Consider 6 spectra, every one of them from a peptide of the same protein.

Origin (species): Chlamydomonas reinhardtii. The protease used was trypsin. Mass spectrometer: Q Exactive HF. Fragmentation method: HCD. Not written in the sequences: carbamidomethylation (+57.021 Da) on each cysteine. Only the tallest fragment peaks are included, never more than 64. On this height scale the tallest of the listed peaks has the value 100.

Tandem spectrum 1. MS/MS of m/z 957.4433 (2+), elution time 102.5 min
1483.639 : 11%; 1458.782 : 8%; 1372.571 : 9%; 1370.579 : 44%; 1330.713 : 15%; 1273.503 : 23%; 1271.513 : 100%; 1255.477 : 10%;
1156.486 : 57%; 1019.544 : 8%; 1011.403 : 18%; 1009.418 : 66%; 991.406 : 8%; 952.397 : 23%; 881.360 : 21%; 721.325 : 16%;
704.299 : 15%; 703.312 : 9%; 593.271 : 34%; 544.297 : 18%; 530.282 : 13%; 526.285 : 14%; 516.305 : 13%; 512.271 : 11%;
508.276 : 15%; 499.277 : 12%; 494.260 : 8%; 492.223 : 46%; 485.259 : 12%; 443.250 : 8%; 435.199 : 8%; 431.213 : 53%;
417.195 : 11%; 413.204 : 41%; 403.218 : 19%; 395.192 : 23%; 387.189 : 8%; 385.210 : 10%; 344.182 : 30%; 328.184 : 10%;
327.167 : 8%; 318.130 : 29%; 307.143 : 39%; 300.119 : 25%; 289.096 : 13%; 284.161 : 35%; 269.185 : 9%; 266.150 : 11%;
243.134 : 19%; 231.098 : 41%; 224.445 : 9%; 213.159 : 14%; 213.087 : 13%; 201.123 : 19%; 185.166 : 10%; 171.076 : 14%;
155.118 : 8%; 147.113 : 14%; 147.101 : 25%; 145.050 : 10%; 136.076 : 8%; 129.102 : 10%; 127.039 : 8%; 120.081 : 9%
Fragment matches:
147.11  y1 +K
307.14  y2 +C
435.20  y3 +Q
492.22  y4 +G
593.27  y5 +T
721.33  y6 +Q
881.36  y7 +C
952.40  y8 +A
1009.42  y9 +G
1156.49  y10 +F
1271.51  y11 +D
1370.58  y12 +V
201.12  b2 +LS
431.21  b4 +TE
544.30  b5 +L
129.10  y1-H2O
703.31  y6-H2O
704.30  y6-NH3
991.41  y9-H2O
284.16  b3-H2O
413.20  b4-H2O
526.29  b5-H2O
403.22  a4
516.31  a5
185.17  LV-CO internal
213.09  TE-H2O internal
213.16  LV internal
231.10  TE internal
243.13  EL internal
289.10  CQ internal
300.12  STE-H2O internal
318.13  STE internal
328.18  LVD internal
344.18  TEL internal
443.25  TELV internal
120.08  imm F
Shortlist:
1) LSTELVDFGACQTGQCK (0.99)

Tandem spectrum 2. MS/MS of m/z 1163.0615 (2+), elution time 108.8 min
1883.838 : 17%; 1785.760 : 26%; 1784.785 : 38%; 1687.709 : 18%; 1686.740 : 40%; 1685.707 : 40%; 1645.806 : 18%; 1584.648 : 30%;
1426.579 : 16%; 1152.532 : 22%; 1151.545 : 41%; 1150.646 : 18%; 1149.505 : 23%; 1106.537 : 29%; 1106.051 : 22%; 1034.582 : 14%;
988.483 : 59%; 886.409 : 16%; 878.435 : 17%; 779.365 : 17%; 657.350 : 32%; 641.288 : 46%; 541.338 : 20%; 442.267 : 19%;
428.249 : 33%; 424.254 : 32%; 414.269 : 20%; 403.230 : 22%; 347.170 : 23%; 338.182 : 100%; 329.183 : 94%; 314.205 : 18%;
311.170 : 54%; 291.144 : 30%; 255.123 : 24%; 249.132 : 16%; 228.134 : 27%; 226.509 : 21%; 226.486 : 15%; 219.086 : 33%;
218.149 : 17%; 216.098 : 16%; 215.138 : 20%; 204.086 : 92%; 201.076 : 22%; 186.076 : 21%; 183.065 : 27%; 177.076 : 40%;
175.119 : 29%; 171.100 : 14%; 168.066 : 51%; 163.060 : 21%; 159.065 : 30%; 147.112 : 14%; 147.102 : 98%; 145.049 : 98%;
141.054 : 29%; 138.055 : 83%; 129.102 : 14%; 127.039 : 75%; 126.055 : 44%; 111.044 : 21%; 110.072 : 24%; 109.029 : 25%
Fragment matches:
175.12  y1 +R
338.18  y2 +Y
641.29  y5 +STD
988.48  y8 +PHI
1151.55  y9 +Y
1584.65  y13
1685.71  y14 +T
1784.79  y15 +V
1883.84  y16 +V
1106.54  y19++ +NTL
228.13  b2 +LN
329.18  b3 +T
442.27  b4 +L
541.34  b5 +V
311.17  b3-H2O
424.25  b4-H2O
414.27  a4
314.21  TLV internal
428.25  NTLV internal
110.07  imm H
Shortlist:
1) LNTLVVTGTCDYPHISTDYR (0.99)

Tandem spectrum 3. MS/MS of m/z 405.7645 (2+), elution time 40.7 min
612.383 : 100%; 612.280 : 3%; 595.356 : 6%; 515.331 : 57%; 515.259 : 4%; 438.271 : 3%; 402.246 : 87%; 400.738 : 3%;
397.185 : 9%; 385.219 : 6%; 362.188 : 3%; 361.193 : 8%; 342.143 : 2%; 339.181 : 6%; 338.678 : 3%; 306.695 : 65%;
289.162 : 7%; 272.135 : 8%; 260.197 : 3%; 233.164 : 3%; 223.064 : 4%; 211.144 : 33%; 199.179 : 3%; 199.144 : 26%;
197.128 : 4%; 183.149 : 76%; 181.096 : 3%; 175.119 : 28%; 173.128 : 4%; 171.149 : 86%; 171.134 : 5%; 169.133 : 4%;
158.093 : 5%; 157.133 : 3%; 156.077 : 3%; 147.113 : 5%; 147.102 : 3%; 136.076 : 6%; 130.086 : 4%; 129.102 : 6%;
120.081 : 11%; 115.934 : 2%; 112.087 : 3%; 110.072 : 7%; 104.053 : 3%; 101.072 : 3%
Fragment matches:
175.12  y1 +R
289.16  y2 +N
402.25  y3 +I
515.33  y4 +I
612.38  y5 +P
306.70  y5++
199.14  b2 +VV
158.09  y1-NH3
272.14  y2-NH3
385.22  y3-NH3
595.36  y5-NH3
171.15  a2
169.13  VP-CO internal
183.15  PI-CO internal
197.13  VP internal
211.14  PI internal
438.27  PIIN internal
112.09  imm R-NH3
Shortlist:
1) VVPIINR (0.99)

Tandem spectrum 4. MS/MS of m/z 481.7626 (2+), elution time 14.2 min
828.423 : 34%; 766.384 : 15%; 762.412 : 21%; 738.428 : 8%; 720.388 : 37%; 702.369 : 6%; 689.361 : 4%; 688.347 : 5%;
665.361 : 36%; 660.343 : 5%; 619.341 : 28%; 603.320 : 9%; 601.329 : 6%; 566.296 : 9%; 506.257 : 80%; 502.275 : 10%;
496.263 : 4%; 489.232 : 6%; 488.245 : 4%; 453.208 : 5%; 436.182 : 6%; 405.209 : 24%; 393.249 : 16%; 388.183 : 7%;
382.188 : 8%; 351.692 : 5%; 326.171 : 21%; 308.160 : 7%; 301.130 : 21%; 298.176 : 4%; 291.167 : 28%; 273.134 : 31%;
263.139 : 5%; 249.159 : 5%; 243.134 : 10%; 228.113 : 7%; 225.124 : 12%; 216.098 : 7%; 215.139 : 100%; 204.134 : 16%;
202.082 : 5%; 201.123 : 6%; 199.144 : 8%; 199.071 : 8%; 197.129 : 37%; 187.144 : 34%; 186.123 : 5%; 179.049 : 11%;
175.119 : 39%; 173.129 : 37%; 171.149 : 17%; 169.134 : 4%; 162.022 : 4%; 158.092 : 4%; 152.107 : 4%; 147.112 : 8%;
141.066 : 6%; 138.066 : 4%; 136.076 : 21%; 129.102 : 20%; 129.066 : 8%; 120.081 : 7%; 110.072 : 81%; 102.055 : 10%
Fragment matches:
147.11  y1 +K
204.13  y2 +G
291.17  y3 +S
405.21  y4 +N
506.26  y5 +T
619.34  y6 +L
720.39  y7 +T
243.13  b2 +EL
129.10  y1-H2O
186.12  y2-H2O
388.18  y4-NH3
488.25  y5-H2O
489.23  y5-NH3
601.33  y6-H2O
351.69  y7-H2O++
225.12  b2-H2O
326.17  b3-H2O
102.06  a1
215.14  a2
Shortlist:
1) ELTLTNSGK (0.99)

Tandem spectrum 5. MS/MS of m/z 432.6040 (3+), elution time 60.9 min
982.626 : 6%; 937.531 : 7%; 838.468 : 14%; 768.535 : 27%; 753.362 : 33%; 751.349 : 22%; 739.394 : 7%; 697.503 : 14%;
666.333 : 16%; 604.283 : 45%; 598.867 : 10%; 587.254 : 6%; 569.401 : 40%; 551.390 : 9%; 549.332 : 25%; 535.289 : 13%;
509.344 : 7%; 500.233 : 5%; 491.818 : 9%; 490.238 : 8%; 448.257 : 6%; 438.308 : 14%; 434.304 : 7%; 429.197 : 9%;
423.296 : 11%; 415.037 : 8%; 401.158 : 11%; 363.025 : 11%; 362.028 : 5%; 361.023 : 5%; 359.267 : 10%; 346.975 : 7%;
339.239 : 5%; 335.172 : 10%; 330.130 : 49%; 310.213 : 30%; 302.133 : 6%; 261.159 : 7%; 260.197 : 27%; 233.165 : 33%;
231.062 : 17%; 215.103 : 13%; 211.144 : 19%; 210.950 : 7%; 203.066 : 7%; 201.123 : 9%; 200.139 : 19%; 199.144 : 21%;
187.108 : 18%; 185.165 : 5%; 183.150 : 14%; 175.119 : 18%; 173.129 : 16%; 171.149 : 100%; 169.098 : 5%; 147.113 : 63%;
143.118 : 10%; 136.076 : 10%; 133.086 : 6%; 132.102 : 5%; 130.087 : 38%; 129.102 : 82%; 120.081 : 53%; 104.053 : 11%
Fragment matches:
147.11  y1 +K
260.20  y2 +I
359.27  y3 +V
569.40  y5 +PI
697.50  y6 +K
768.54  y7 +A
434.30  y8++ +V
982.63  y9 +D
491.82  y9++
549.33  y10++ +D
598.87  y11++ +V
199.14  b2 +VV
429.20  b4 +DD
937.53  b9
129.10  y1-H2O
130.09  y1-NH3
171.15  a2
310.21  PIV internal
330.13  VDD internal
339.24  KPI internal
423.30  PIVI internal
438.31  KPIV internal
Shortlist:
1) VVDDVAKPIVIK (0.99)

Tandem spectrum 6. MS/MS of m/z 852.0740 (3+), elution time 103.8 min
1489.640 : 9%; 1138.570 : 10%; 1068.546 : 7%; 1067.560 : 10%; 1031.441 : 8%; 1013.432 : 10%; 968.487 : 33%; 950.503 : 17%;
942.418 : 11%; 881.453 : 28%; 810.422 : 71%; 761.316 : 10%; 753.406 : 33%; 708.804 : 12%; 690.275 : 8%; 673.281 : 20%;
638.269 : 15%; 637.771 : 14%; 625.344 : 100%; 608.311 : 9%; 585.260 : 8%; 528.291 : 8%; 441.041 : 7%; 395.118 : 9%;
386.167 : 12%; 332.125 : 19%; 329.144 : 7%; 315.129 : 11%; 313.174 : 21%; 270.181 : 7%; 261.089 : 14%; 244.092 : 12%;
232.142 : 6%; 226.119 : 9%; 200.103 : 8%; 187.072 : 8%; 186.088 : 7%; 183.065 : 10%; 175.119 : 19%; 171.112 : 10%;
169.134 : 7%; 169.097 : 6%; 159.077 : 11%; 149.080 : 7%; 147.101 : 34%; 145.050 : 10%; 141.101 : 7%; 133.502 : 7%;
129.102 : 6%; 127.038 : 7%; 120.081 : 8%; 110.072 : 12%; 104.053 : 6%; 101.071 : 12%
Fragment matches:
175.12  y1 +R
232.14  y2 +G
528.29  y6
625.34  y7 +P
313.17  y7++
753.41  y9 +GA
810.42  y10 +G
881.45  y11 +A
968.49  y12 +S
1067.56  y13 +V
261.09  b2 +ME
332.13  b3 +A
690.28  b7
761.32  b8 +A
1031.44  b11 +QAA
608.31  y7-NH3
1138.57  y27-H2O++
1013.43  b11-H2O
141.10  AP-CO internal
159.08  AS internal
169.10  AP internal
171.11  AV internal
186.09  AGG internal
187.07  DA internal
200.10  AQ internal
226.12  GAP internal
244.09  QD internal
315.13  AQD internal
329.14  EAQ internal
386.17  AAQD internal
101.07  imm Q
104.05  imm M
Shortlist:
1) MEAASAEAQAAQDAAAVSAGGAPPAGAGR (0.99)

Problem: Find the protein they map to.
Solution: Uncharacterized protein (CHLRE_01g025400v5, A0A2K3E6E5).